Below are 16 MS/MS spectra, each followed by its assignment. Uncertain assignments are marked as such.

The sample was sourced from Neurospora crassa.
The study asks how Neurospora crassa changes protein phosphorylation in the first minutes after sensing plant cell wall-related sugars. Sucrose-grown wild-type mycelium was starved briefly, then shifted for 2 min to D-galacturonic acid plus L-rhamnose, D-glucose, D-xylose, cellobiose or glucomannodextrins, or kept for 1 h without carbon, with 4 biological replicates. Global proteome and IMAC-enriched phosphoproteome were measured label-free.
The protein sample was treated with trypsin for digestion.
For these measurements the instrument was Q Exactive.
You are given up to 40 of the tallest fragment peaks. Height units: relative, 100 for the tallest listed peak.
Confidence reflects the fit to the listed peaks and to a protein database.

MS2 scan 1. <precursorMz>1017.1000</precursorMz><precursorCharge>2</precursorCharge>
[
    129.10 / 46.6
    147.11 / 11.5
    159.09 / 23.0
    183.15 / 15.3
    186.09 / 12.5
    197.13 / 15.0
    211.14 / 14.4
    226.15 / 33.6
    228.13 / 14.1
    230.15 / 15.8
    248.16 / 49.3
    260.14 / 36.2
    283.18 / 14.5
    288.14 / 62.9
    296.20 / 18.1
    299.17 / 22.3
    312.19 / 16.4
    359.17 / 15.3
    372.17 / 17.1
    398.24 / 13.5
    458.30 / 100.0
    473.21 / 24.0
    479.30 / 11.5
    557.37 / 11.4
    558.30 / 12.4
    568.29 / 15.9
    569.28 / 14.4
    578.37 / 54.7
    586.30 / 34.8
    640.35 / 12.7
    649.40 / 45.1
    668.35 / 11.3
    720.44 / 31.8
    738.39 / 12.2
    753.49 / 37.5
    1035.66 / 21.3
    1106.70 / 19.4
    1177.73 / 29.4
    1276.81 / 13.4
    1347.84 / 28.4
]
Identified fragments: y1 +K 147.11, y2 +T 248.16, y4 +PL 458.30, y5 +V 557.37, y7 +PV 753.49, y10 +GPK 1035.66, y11 +A 1106.70, y12 +A 1177.73, y13 +V 1276.81, y14 +A 1347.84, b2 +TW 288.14, b3 +A 359.17, b4 +N 473.21, b5 +L 586.30, y1-H2O 129.10, y2-H2O 230.15, b5-H2O 568.29, b5-NH3 569.28, b6-NH3 668.35, b7-H2O 738.39, a2 260.14, a5 558.30, int PL-CO 183.15, int AN 186.09, int PV 197.13, int PL 211.14, int PK 226.15, int NL 228.13, int GPK 283.18, int PVV 296.20, int ANL 299.17, int PLT 312.19, int WAN 372.17, int ANLV 398.24, imm W 159.09
Matches:
1. TWANLVAVAAGPKPVVPLTK with an M+1 precursor - 0.99
Modified residues: none | Theoretical neutral mass: 2031.1881 Da | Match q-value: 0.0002 | From protein: NTF2 and RRM domain-containing protein (NCU07574, Q7S118) | Residues whose order the peaks leave open: T1-W2, G11-K13, P14-V15, P17-L18

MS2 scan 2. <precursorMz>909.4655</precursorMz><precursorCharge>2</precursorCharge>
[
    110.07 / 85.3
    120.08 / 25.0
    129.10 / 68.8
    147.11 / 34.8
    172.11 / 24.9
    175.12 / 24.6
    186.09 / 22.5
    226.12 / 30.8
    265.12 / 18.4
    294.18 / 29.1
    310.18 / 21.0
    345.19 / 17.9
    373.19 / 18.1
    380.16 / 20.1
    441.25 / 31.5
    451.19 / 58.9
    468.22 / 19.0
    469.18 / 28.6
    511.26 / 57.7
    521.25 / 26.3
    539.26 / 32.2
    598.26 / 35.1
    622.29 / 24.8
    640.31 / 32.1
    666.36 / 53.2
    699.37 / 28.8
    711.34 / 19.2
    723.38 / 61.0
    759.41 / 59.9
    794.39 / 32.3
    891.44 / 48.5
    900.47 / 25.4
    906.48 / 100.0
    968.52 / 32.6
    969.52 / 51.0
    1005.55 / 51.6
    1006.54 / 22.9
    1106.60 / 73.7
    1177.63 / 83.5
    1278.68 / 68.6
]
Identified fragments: y1 +R 175.12, y8 759.41, y9 +F 906.48, y10 +V 1005.55, y11 +T 1106.60, y12 +A 1177.63, y13 +T 1278.68, b6 539.26, b7 +T 640.31, b8 +A 711.34, y14-H2O++ 699.37, b6-H2O 521.25, b7-H2O 622.29, b9-H2O 794.39, a6 511.26, precursor-NH3++ 900.47, int GQ 186.09, imm H 110.07, imm F 120.08
Matches:
1. SSLGGHTATVFGATGQLGR with an M+1 precursor - 0.90
Modified residues: none | Theoretical neutral mass: 1815.9228 Da | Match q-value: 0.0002 | From protein: NADH-ubiquinone oxidoreductase 40 kDa subunit, mitochondrial (nuo40, P25284) | Residues whose order the peaks leave open: S1-H6, G12-G18

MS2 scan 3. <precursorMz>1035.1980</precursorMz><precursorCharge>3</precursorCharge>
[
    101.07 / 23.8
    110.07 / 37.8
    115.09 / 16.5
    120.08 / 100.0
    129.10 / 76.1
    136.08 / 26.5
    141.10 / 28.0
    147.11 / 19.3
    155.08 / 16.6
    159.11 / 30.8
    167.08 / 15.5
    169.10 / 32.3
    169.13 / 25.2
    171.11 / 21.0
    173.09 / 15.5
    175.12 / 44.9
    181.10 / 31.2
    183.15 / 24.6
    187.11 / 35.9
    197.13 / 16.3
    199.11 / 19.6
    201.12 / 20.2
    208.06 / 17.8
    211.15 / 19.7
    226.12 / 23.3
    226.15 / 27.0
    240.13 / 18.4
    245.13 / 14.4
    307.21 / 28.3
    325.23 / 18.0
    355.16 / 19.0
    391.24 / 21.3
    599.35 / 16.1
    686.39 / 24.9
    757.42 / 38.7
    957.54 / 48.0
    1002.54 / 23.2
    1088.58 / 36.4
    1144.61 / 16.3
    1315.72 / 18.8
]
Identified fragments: y1 +R 175.12, y5 599.35, y6 +S 686.39, y7 +A 757.42, y9 +SL 957.54, y10 +M 1088.58, y12 +NL 1315.72, b2 +KP 226.15, b3 +V 325.23, b3-H2O 307.21
Matches:
1. KPVGGVGS[+79.9663]RPGTAGTAAGSVNLMSLASPEVVR with an M+1 precursor - 0.35
2. KPVGGVGSRPGTAGTAAGS[+79.9663]VNLMSLASPEVVR with an M+1 precursor - 0.30
3. KPVGGVGSRPGTAGT[+79.9663]AAGSVNLMSLASPEVVR with an M+1 precursor - 0.15
4. KPVGGVGSRPGT[+79.9663]AGTAAGSVNLMSLASPEVVR with an M+1 precursor - 0.15
From protein: LAlv9 family protein (NCU07023, V5IMN4)

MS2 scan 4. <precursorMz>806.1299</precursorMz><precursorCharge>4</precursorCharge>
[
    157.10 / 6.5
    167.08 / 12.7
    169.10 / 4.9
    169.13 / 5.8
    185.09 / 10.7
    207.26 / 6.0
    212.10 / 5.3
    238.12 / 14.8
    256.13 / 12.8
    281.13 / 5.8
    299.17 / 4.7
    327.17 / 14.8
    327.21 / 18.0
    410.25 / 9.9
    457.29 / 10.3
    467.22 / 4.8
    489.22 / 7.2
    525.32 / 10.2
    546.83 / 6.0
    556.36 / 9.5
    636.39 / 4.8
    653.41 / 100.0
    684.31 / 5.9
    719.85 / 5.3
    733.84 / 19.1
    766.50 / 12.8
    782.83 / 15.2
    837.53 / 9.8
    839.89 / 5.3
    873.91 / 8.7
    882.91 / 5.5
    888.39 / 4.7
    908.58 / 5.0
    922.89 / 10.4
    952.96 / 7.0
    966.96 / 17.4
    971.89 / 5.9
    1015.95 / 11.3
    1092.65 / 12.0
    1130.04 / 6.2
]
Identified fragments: y4 457.29, y5 +V 556.36, y6 +P 653.41, y6++ 327.21, y7 +L 766.50, y8 +A 837.53, y9 +A 908.58, y11 +PS 1092.65, y11++ 546.83, b4 489.22, y6-NH3 636.39, b14-H3PO4++ 782.83, b16-H3PO4++ 888.39, b17-H2O++ 971.89, b19-H3PO4++ 1015.95, int VG 157.10, int SP-H2O 167.08, int PA 169.10, int SP 185.09, int PN 212.10, int SPA-H2O 238.12, int SPA 256.13, int APSA 327.17, int PVGR 410.25, int PNSPA 467.22
Matches:
1. NSMRPATES[+79.9663]REGS[+79.9663]VPNSPAPSAALPVGRPK with an M+1 precursor - 0.25
2. NSMRPAT[+79.9663]ES[+79.9663]REGSVPNSPAPSAALPVGRPK with an M+1 precursor - 0.20
3. NSMRPAT[+79.9663]ESREGS[+79.9663]VPNSPAPSAALPVGRPK with an M+1 precursor - 0.20
4. NSMRPATESREGS[+79.9663]VPNS[+79.9663]PAPSAALPVGRPK with an M+1 precursor - 0.05
5. anything else - 0.30

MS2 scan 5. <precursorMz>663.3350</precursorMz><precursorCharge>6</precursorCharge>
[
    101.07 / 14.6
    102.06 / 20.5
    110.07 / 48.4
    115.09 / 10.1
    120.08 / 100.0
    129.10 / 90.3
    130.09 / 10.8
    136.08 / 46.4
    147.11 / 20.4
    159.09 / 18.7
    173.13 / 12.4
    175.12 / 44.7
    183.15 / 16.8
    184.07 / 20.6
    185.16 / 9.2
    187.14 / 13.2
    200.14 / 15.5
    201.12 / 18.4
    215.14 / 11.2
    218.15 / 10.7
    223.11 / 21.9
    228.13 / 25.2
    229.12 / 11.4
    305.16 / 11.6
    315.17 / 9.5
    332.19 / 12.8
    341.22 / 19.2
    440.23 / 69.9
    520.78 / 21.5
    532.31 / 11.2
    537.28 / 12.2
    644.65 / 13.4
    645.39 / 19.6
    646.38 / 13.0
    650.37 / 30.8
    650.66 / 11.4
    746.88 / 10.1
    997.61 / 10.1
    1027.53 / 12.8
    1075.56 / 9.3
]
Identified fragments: y1 +K 147.11, y2 +A 218.15, y3 +N 332.19, y5 +SI 532.31, y9 1027.53, y13++ 746.88, b4 440.23, b5 +P 537.28, b6 +L 650.37, b9++ +KFD 520.78, b17+++ 650.66, y1-H2O 129.10, y1-NH3 130.09, y2-H2O 200.14, y2-NH3 201.12, y3-NH3 315.17, int NL 228.13, imm E 102.06, imm H 110.07, imm F 120.08, imm Y 136.08
Matches:
1. RAPDPLKFDPENPTHFSFLEAATNLHAFNYSINAK with an M+2 precursor - 0.75
2. RAPDPLKFDPEN[+0.9840]PTHFSFLEAATNLHAFNYSINAK with an M+1 precursor - 0.10
3. anything else - 0.15
From protein: Ubiquitin-activating enzyme E1 1 (NCU04370, Q7RWR0)

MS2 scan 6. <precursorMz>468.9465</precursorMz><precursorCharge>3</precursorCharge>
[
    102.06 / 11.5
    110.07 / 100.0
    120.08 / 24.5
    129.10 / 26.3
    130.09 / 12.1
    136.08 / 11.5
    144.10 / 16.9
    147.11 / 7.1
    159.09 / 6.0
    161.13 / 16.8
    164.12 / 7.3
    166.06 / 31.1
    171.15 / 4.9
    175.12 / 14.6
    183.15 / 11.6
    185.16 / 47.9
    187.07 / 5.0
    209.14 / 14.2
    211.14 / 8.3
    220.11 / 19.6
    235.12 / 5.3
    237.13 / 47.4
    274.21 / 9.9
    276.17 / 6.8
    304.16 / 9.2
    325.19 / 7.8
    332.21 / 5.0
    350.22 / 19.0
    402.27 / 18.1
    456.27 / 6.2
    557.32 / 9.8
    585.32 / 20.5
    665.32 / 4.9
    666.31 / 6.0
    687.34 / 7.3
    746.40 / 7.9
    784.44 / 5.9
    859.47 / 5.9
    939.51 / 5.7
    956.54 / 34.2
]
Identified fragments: -
Matches: unassigned

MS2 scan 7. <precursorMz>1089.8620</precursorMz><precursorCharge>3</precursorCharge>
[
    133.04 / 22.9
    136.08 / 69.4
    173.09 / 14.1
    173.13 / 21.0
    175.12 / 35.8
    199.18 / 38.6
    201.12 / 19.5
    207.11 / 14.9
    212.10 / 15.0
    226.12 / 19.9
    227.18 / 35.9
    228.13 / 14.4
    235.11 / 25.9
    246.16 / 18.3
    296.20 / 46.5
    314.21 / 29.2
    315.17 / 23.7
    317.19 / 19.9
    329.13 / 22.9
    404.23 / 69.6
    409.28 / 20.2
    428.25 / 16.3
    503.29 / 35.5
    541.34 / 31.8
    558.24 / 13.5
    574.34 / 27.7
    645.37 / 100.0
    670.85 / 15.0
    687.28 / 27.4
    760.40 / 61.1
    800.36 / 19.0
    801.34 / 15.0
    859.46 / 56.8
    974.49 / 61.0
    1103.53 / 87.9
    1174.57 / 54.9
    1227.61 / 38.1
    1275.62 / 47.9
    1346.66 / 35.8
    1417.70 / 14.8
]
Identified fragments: y1 +R 175.12, y2 +A 246.16, y3 +A 317.19, y4 +S 404.23, y5 +V 503.29, y6 +A 574.34, y7 +A 645.37, y8 +D 760.40, y9 +V 859.46, y10 +D 974.49, y11 +E 1103.53, y12 +A 1174.57, y13 +T 1275.62, y14 +A 1346.66, y15 +A 1417.70, b2 +LI 227.18, b3 +S 314.21, b5 +IN 541.34, b11 1227.61, b3-H2O 296.20, b4-H2O 409.28, a2 199.18, int AT 173.09, int IS-CO 173.13, int IS 201.12, int YA-CO 207.11, int NP 212.10, int IN 228.13, int YA 235.11, int SIN 315.17, int ISIN 428.25, int PTTEE 558.24, int PTTEEE 687.28, imm C(cam) 133.04, imm Y 136.08
Matches:
1. LISINPTTEEEIC[+57.0215]SVYAATAEDVDAAVSAAR with an M+1 precursor - 0.99
Modified residues: carbamidomethylation on C13 | Theoretical neutral mass: 3265.5660 Da | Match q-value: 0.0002 | From protein: aldehyde dehydrogenase (NAD(+)) (NCU00378, Q7RYT1) | Residues whose order the peaks leave open: I4-N5, P6-E11, I12-Y16

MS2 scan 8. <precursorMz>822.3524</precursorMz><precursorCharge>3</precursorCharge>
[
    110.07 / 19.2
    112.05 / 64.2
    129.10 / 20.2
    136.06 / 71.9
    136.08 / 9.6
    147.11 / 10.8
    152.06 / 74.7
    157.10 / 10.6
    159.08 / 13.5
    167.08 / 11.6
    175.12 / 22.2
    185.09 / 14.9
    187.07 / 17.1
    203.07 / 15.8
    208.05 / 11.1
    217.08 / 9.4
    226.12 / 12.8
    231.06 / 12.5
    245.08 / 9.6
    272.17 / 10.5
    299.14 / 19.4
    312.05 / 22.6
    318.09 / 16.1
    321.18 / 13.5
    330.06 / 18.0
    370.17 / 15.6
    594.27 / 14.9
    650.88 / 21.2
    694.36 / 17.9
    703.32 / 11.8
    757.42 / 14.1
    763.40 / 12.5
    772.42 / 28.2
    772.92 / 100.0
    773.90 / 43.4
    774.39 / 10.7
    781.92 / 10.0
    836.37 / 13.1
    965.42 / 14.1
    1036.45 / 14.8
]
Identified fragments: y1 +K 147.11, y3 +SS 321.18, y6 +SGE 594.27, y8 +NQ 836.37, y9 +E 965.42, y10 +A 1036.45, y14++ 703.32, b2 +DA 187.07, y1-H2O 129.10, a2 159.08
Matches:
1. DAIDDDDEAVPSNAAENQSGESSK with an M+1 precursor - 0.90
Modified residues: none | Theoretical neutral mass: 2463.0157 Da | From protein: Uncharacterized protein (NCU01944, Q7SDZ2) | Residues whose order the peaks leave open: D1-A2, I3-V10, P11-A14, N17-Q18, S19-E21

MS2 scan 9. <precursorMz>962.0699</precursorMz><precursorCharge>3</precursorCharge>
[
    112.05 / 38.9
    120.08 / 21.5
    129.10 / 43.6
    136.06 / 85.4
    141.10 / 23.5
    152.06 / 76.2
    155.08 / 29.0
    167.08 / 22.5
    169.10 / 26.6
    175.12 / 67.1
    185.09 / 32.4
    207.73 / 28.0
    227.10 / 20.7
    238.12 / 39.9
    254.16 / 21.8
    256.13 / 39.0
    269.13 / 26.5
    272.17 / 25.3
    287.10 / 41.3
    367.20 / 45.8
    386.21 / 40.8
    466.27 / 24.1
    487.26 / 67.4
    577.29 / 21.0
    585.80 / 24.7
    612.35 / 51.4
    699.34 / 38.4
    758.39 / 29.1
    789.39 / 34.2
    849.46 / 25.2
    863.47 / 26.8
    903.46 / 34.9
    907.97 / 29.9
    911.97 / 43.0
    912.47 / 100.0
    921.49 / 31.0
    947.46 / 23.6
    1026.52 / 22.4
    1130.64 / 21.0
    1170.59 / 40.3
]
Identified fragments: y1 +R 175.12, y3 +PN 386.21, y4 +T 487.26, y6 +PD 699.34, b3 +DGN 287.10, y15-H3PO4++ 758.39, y18-H3PO4++ 907.97, int PGT-H2O 238.12, int PGT 256.13, imm F 120.08
Matches:
1. DGNFS[+79.9663]DPGTPTTPGAPGTPRT[+79.9663]PDTPNR with an M+1 precursor - 0.20
2. DGNFS[+79.9663]DPGTPTTPGAPGT[+79.9663]PRTPDTPNR with an M+1 precursor - 0.20
3. DGNFSDPGT[+79.9663]PTTPGAPGTPRT[+79.9663]PDTPNR with an M+1 precursor - 0.20
4. DGNFSDPGT[+79.9663]PTTPGAPGT[+79.9663]PRTPDTPNR with an M+1 precursor - 0.15
5. anything else - 0.25

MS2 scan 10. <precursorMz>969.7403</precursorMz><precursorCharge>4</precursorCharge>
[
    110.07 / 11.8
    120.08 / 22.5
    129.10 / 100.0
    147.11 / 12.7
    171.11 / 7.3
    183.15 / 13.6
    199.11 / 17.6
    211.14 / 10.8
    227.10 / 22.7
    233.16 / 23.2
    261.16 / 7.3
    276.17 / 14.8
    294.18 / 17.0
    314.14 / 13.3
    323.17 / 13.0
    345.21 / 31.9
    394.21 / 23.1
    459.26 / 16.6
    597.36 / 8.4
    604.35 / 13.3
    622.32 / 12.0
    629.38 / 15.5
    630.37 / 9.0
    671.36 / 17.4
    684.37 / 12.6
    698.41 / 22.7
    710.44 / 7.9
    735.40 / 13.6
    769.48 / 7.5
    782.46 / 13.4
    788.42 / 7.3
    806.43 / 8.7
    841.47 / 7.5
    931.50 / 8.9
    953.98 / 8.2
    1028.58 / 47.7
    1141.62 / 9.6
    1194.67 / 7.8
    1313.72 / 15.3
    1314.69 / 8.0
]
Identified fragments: y1 +K 147.11, y3 +PT 345.21, y4 +N 459.26, y5 +Y 622.32, y6 +L 735.40, y9 +PPV 1028.58, y12 +GDL 1313.72, y18++ 953.98, b2 +LF 261.16, b7 782.46, b11 1194.67, y1-H2O 129.10, a2 233.16, int PPV 294.18, int PES 314.14, int PPQ 323.17, int PPQA 394.21, int PPVLYN 684.37, imm H 110.07, imm F 120.08
Matches:
1. LFKPPQAPITTPESSSTDAAAADQHGDLPPVLYNPTK with an M+1 precursor - 0.85
2. anything else - 0.15
Modified residues: none | Theoretical neutral mass: 3873.9425 Da | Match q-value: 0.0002 | From protein: Large ribosomal subunit protein mL58 (mrpl20, Q1K6U7) | Residues whose order the peaks leave open: L1-F2, K3-A7, P8-T11, P12-A19, A20-H25, G26-L28, P29-V31, P35-T36

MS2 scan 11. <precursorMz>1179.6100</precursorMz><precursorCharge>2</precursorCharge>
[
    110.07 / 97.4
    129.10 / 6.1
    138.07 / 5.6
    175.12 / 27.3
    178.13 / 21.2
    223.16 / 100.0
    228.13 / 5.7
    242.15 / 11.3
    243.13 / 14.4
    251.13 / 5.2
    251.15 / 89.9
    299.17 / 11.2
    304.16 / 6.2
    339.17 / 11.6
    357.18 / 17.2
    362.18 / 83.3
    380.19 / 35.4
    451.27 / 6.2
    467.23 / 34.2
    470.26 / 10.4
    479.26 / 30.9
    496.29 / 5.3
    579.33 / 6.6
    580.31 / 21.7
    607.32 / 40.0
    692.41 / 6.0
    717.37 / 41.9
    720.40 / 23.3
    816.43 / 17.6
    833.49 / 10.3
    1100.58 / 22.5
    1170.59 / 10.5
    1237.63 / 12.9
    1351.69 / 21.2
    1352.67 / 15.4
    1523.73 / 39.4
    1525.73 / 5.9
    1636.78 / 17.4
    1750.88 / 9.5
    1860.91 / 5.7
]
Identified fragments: y1 +R 175.12, y2 +E 304.16, y3 +Y 467.23, y4 +L 580.31, y5 +H 717.37, y6 +V 816.43, y9 +GNI 1100.58, y10 +H 1237.63, y11 +N 1351.69, y13 +GD 1523.73, b2 +HI 251.15, b3 +E 380.19, b4 +V 479.26, b5 +Q 607.32, b6 +L 720.40, b7 +L 833.49, b3-H2O 362.18, a2 223.16, a4 451.27, a5 579.33, a6 692.41, int VQ 228.13, int QL 242.15, int IE 243.13, int EVQ-H2O 339.17, int EVQ 357.18, int IEVQ 470.26, imm H 110.07
Matches:
1. HIEVQLLGDNHGNIVHLYER with an M+2 precursor - 0.98
Modified residues: none | Theoretical neutral mass: 2355.2084 Da | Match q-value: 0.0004 | From protein: Pyruvate carboxylase (suc, Q7SHV6) | Residues whose order the peaks leave open: H1-I2, G8-D9, G12-I14

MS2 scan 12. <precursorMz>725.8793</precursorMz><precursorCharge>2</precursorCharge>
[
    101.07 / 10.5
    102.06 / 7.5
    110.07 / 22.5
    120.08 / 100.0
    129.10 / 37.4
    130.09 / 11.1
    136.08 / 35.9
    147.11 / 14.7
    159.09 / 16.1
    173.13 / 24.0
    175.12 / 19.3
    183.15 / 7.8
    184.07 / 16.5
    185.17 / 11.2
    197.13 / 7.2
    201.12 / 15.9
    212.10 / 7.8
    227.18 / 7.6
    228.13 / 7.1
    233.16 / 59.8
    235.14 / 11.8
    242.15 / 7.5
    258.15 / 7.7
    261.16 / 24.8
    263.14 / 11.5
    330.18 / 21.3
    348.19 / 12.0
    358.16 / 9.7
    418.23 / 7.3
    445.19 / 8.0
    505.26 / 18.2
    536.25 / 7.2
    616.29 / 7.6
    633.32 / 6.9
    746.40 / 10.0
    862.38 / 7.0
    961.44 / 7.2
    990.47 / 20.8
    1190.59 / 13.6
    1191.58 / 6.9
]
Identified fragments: -
Matches: unassigned

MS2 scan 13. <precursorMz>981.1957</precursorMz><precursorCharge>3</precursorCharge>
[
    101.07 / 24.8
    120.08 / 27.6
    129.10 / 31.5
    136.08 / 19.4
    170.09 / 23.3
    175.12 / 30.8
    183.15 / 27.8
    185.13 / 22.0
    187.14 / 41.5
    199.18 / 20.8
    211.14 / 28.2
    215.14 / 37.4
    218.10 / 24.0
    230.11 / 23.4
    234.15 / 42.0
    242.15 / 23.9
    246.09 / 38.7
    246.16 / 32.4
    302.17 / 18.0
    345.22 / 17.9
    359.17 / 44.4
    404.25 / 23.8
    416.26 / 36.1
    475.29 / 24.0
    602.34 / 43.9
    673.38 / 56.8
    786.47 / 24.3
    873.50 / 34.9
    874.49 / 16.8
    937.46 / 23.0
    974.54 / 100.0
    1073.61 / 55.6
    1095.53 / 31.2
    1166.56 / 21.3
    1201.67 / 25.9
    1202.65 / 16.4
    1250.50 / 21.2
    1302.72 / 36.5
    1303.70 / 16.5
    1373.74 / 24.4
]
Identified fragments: y1 +R 175.12, y2 +A 246.16, y3 +V 345.22, y4 +A 416.26, y5 +W 602.34, y6 +A 673.38, y7 +L 786.47, y8 +S 873.50, y9 +T 974.54, y10 +V 1073.61, y11 +Q 1201.67, y12 +T 1302.72, y13 +A 1373.74, b2 +TI 215.14, b3 +S 302.17, a2 187.14, int PI-CO 183.15, int LA 185.13, int PI 211.14, int TQ 230.11, int LQ 242.15, imm Q 101.07
Matches:
1. TISPILEADSADLQLATQVTSLAWAVAR with an M+1 precursor - 0.95
Modified residues: none | Theoretical neutral mass: 2939.5604 Da | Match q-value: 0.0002 | From protein: SYO1-like TPR repeats domain-containing protein (NCU07714, Q7S9J2) | Residues whose order the peaks leave open: T1-I2, P4-L15

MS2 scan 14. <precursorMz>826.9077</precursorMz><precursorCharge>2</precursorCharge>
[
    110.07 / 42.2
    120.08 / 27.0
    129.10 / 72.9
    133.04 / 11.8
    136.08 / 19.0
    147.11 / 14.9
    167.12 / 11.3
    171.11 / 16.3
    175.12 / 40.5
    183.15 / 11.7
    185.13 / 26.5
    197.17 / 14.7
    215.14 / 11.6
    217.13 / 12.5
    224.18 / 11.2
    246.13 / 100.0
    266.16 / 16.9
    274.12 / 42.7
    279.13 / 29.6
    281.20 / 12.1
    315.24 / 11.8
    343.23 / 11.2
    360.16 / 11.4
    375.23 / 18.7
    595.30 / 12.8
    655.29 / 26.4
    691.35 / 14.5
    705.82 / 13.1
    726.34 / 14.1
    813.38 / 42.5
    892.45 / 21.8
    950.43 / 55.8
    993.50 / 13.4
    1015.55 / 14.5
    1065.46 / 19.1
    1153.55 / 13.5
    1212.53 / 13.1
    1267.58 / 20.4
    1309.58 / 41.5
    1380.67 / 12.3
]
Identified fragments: y1 +R 175.12, y4 +FC[+57.0215]L 595.30, y5 +M 726.34, y6 +S 813.38, y7 +H 950.43, y8 +D 1065.46, y9 +F 1212.53, y10 +P 1309.58, y10++ 655.29, y11++ +T 705.82, b3 +KIT 343.23, b2-H2O 224.18, a3 315.24, int IT 215.14, int C[+57.0215]L-CO 246.13, int C[+57.0215]L 274.12, int PFD 360.16, imm H 110.07, imm F 120.08, imm C(cam) 133.04
Matches:
1. KITPFDHSMFC[+57.0215]LR with an M+1 precursor - 0.99
Modified residues: carbamidomethylation on C11 | Theoretical neutral mass: 1650.8011 Da | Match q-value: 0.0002 | From protein: Mitogen-activated protein kinase (mak-2, V5IKE7) | Residues whose order the peaks leave open: K1-I2, F10-L12

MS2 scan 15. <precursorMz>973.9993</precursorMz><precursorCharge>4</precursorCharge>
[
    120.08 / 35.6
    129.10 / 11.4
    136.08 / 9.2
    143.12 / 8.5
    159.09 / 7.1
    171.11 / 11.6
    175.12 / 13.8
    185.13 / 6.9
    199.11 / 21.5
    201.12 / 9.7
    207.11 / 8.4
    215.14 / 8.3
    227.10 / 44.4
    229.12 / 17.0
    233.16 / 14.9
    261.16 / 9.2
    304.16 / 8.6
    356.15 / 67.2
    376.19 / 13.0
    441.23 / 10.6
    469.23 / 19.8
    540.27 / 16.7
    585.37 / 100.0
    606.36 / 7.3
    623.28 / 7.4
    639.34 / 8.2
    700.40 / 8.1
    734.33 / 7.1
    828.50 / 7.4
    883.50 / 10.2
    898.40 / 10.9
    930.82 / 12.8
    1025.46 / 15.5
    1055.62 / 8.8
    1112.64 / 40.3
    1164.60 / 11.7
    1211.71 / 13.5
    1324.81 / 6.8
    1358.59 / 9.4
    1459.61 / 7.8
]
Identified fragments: y1 +R 175.12, y5 585.37, y6 +D 700.40, y7 +K 828.50, y10 +GGL 1055.62, y11 +G 1112.64, y12 +V 1211.71, y12++ 606.36, y17++ 883.50, y25+++ 930.82, a2 207.11, a3 304.16, int AV-CO 143.12, int AV 171.11, int IA 185.13, int PE-CO 199.11, int LS 201.12, int TL 215.14, int PE 227.10, int ID 229.12, int PEE 356.15, int PEEI 469.23, int PEEIA 540.27, int PEEIAV 639.34, imm F 120.08, imm Y 136.08, imm W 159.09
Matches:
1. FSPEEIAVIDPAQYHHYQPGWTLVGGGLKDPLSLR with an M+2 precursor - 0.65
2. FSPEEIAVIDPAQ[+0.9840]YHHYQPGWTLVGGGLKDPLSLR with an M+1 precursor - 0.15
3. FSPEEIAVIDPAQYHHYQ[+0.9840]PGWTLVGGGLKDPLSLR with an M+1 precursor - 0.10
From protein: Uncharacterized protein (NCU07112, Q7S663)

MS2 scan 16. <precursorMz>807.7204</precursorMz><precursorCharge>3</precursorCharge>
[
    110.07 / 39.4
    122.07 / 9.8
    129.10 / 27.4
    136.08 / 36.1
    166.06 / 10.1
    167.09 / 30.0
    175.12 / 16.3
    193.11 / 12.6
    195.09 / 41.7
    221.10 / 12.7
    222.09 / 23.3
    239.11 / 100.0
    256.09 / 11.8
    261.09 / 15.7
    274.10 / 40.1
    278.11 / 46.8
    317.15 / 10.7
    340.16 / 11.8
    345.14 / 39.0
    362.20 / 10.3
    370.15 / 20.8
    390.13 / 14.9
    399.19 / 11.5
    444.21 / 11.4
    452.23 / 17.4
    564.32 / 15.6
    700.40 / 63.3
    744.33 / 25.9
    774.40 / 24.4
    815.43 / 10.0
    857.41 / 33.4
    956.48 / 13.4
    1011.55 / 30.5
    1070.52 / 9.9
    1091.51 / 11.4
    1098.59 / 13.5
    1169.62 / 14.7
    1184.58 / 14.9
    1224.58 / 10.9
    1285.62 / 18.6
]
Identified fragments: y1 +R 175.12, y3 +NY 452.23, y5 +YE 744.33, y6 +L 857.41, y7 +V 956.48, y8 +N 1070.52, y9 +N 1184.58, y10 +T 1285.62, y17++ 1091.51, b2 +TH 239.11, b3 +M 370.15, b2-H2O 221.10, int MEE 390.13, imm H 110.07, imm Y 136.08
Matches:
1. THMEELKEHTNNVLYENYR with an M+1 precursor - 0.99
Modified residues: none | Theoretical neutral mass: 2419.1227 Da | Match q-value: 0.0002 | From protein: Cell division control protein 3 (NCU08297, V5IMG4) | Residues whose order the peaks leave open: T1-H2, E4-H9, Y15-E16, N17-Y18